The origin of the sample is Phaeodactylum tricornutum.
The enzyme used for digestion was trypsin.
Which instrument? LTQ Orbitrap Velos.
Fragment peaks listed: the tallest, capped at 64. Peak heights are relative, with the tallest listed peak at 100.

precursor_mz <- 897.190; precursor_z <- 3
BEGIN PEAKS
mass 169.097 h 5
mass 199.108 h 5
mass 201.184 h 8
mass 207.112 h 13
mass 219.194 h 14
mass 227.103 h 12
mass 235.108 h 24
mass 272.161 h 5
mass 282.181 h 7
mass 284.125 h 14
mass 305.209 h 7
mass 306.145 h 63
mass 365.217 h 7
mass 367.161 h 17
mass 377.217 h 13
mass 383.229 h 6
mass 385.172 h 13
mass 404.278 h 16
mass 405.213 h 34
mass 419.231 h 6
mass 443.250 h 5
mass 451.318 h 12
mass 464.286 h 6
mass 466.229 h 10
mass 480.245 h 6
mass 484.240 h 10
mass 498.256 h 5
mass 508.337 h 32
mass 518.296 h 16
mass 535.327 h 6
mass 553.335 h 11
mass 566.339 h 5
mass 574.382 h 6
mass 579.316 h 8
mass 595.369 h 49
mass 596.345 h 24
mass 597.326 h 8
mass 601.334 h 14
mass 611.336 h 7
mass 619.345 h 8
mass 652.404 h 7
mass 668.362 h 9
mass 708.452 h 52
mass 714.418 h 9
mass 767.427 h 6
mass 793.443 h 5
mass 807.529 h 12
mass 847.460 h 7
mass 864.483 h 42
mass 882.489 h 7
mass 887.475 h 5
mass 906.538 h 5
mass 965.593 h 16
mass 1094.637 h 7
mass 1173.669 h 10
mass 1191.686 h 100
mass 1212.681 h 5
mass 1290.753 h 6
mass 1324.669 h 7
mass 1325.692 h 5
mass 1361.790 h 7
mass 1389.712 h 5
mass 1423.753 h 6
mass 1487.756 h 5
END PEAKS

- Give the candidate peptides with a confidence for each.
  SFAVLTLDPALTVAVPEGTVISGK(+304.21)
Match probability: 99%

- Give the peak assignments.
  y1 (451.32); y2 (508.34); y3 (595.37); y4 (708.45); y5 (807.53); y7 (965.59); y8 (1094.64); y9 (1191.69); y9^2+ (596.35); y10 (1290.75); y11 (1361.79); b2 (235.11); b3 (306.15); b4 (405.21); b5 (518.30); b6 (619.35); b8 (847.46); y9-H2O (1173.67); b6-H2O (601.33); b7-H2O (714.42); a2 (207.11); a4 (377.22); internal PA (169.10); internal PE-CO (199.11); internal PE (227.10); internal TVA (272.16); internal PAL (282.18); internal DPA (284.13); internal PALT (383.23); internal PEGT (385.17); internal LTLD (443.25); internal PEGTV (484.24); internal PALTVA (553.34); internal PEGTVI (597.33)

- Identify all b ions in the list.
  b2, b3, b4, b5, b6 and b8.

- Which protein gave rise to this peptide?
  Uncharacterized protein (PTTT1_LOCUS39312, A0A8J9TIT4), residues 37 to 60.

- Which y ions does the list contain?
  y1, y2, y3, y4, y5, y7, y8, y9, y10 and y11.

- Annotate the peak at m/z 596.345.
  m/z 596.345 is y9^2+: the last 9 residues (PEGTVISGK), charge 2+.